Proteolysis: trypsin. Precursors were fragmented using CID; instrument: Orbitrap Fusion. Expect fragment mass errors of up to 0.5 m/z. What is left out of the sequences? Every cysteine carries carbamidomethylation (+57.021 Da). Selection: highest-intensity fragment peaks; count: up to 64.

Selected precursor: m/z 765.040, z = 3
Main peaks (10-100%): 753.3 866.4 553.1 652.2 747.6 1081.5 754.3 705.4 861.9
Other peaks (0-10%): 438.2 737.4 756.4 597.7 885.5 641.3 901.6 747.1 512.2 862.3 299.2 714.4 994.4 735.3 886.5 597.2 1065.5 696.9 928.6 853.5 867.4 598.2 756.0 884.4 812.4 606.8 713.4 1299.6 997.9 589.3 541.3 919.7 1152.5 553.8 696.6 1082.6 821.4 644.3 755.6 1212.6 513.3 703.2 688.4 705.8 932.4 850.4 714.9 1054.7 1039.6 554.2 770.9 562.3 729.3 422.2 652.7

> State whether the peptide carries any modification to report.
Yes. On the peptide: oxidation on M21.

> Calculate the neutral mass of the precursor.
Computed: 2292.098 Da. Method: (m/z − 1.00728) × 3.

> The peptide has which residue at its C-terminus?
Lysine (K)

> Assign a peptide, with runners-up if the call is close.
QGLMTTVHATTASQLTVDGSM[Oxidation]K, 99%

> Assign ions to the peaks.
438.2 = y4, 553.1 = y5, 652.2 = y6, 753.3 = y7, 866.4 = y8, 994.4 = y9, 1081.5 = y10, 1152.5 = y11, 932.4 = y18 2+, 997.9 = y19 2+, 1054.7 = y20 2+, 299.2 = b3, 1212.6 = b12, 606.8 = b12 2+, 1299.6 = b13, 770.9 = b15 2+, 821.4 = b16 2+, 928.6 = b18 2+, 735.3 = y7-H2O, 850.4 = b8-H2O, 597.7 = b12-H2O 2+, 705.4 = b14-H2O 2+, 861.9 = b17-H2O 2+, 754.3 = y7 isotope, 867.4 = y8 isotope, 1082.6 = y10 isotope